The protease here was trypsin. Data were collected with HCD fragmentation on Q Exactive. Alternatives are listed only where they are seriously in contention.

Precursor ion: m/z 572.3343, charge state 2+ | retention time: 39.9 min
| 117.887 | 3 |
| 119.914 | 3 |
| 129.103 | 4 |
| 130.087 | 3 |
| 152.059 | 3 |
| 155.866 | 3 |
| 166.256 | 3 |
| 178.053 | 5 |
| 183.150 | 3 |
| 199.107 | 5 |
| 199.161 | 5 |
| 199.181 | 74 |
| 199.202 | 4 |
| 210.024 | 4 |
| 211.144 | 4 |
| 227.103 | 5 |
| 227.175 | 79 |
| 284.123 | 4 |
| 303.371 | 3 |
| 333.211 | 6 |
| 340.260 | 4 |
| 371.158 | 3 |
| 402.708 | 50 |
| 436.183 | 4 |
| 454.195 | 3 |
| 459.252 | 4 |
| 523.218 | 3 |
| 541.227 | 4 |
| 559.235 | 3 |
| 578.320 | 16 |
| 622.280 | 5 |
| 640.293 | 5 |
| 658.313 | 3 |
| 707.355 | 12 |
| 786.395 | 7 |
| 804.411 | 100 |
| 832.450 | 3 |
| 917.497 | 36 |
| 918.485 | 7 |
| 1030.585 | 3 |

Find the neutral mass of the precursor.
That works out to 1142.654 Da: (m/z − 1.00728) × 2.

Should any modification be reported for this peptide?
Negative.

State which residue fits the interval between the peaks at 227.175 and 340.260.
The two peaks differ by 113.085; this matches leucine or isoleucine (L/I), residue mass 113.084.

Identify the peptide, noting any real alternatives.
IILPEGSTSVK
Probability correct: 99%

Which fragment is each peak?
129.103 -> y(1)-H2O, 130.087 -> y(1)-NH3, 183.150 -> int(LP-CO), 199.107 -> int(PE-CO), 199.181 -> a(2), 211.144 -> int(LP), 227.103 -> int(PE), 227.175 -> b(2), 284.123 -> int(PEG), 333.211 -> y(3), 340.260 -> b(3), 371.158 -> int(PEGS), 402.708 -> y(8)^2, 459.252 -> y(9)^2, 559.235 -> int(PEGSTS), 578.320 -> y(6), 707.355 -> y(7), 786.395 -> y(8)-H2O, 804.411 -> y(8), 917.497 -> y(9), 1030.585 -> y(10)